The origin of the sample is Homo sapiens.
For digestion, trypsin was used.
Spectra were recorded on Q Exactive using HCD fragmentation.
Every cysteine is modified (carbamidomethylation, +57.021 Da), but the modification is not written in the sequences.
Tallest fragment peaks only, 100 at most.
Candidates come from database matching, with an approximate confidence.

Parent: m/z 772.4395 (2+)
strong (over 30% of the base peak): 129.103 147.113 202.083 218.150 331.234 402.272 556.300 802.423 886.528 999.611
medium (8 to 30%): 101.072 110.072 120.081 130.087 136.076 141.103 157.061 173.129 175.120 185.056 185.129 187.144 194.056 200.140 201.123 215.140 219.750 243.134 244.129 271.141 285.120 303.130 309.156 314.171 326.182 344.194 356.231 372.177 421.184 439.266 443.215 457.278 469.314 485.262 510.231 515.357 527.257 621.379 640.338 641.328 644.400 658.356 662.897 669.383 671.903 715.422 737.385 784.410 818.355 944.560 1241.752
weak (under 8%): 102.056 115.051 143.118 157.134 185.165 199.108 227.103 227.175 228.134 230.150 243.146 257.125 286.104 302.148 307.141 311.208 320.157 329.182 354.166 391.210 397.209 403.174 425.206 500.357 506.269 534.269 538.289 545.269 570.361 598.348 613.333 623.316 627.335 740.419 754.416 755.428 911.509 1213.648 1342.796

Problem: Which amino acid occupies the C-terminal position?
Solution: Residue: lysine (K).

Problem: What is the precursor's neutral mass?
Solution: 1542.864 Da, the result of (m/z minus 1.00728) times 2.

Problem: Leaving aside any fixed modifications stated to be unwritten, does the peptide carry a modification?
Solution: Yes, list a diglycine remnant of ubiquitin on K4.

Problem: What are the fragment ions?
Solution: 147.11 -> y1, 218.15 -> y2, 331.23 -> y3, 402.27 -> y4, 515.36 -> y5, 644.40 -> y6, 886.53 -> y8, 999.61 -> y9, 1241.75 -> y10, 621.38 -> y10++, 1342.80 -> y11, 671.90 -> y11++, 202.08 -> b2, 303.13 -> b3, 545.27 -> b4, 658.36 -> b5, 1213.65 -> b10, 129.10 -> y1-H2O, 130.09 -> y1-NH3, 200.14 -> y2-H2O, 201.12 -> y2-NH3, 755.43 -> y7-H2O, 662.90 -> y11-H2O++, 185.06 -> b2-NH3, 285.12 -> b3-H2O, 286.10 -> b3-NH3, 527.26 -> b4-H2O, 640.34 -> b5-H2O, 641.33 -> b5-NH3, 754.42 -> b6-NH3, 157.13 -> internal-LA-CO, 185.13 -> internal-LA, 215.14 -> internal-IE-CO, 227.18 -> internal-LI, 243.13 -> internal-IE, 314.17 -> internal-ELA, 326.18 -> internal-TK[+114.0429]-H2O, 344.19 -> internal-TK[+114.0429], 354.17 -> internal-IEE-H2O, 356.23 -> internal-K[+114.0429]L, 372.18 -> internal-IEE, 439.27 -> internal-TK[+114.0429]L-H2O, 443.22 -> internal-EELA, 457.28 -> internal-TK[+114.0429]L, 469.31 -> internal-K[+114.0429]LI, 485.26 -> internal-LIEE, 570.36 -> internal-TK[+114.0429]LI, 102.06 -> Imm-E

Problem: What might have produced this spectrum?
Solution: SNTK[+114.0429]LIEELAIAK [99%]

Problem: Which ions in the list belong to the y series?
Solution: y1, y2, y3, y4, y5, y6, y8, y9, y10 and y11.

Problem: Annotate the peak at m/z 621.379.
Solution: m/z: 621.379 | Ion: y10++ | Description: the last 10 residues (KLIEELAIAK), charge 2+